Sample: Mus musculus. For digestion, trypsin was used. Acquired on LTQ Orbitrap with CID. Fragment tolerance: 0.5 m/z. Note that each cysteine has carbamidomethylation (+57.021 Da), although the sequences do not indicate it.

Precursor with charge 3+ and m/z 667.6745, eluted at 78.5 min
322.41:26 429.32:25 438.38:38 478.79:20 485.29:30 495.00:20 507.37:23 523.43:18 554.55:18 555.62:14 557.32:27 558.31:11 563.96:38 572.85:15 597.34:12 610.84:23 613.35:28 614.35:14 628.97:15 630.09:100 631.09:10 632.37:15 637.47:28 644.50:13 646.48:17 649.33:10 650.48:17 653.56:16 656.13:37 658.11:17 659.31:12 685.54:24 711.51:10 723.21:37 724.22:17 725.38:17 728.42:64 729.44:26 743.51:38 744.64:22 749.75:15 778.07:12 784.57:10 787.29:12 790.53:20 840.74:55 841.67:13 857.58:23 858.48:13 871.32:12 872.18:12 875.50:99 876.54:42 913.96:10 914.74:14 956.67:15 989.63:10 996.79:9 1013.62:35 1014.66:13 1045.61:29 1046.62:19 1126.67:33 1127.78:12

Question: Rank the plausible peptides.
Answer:
* LSDLQSVNVGLFDQYFR	99%

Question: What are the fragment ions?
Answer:
y2: 322.41
b4 or b8^2: 429.32
y6^2: 438.38
b9^2: 478.79
y3: 485.29
y7^2: 495.00
b10^2: 507.37
y8^2: 523.43
b5: 557.32
b5 13C: 558.31
b11^2: 563.96
y9^2: 572.85
y4: 613.35
y4 13C: 614.35
y10^2: 630.09
b12^2: 637.47
b6: 644.50
y12^2: 723.21
y5: 728.42
y5 13C: 729.44
b7: 743.51
b7 13C: 744.64
y13^2: 787.29
b15^2: 840.74
b8: 857.58
y6: 875.50
y6 13C: 876.54
b16^2: 913.96
b9: 956.67
b10: 1013.62
b10 13C: 1014.66
y8: 1045.61
y8 13C: 1046.62
b11: 1126.67
b11 13C: 1127.78

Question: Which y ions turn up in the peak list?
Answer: y2, y3, y4, y5, y6, y7, y8, y9, y10, y12 and y13.

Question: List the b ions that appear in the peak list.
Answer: b5, b6, b7, b8, b9, b10, b11, b12, b15 and b16.

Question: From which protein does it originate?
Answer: Nischarin (Nisch, Q80TM9), residues 1318 to 1334.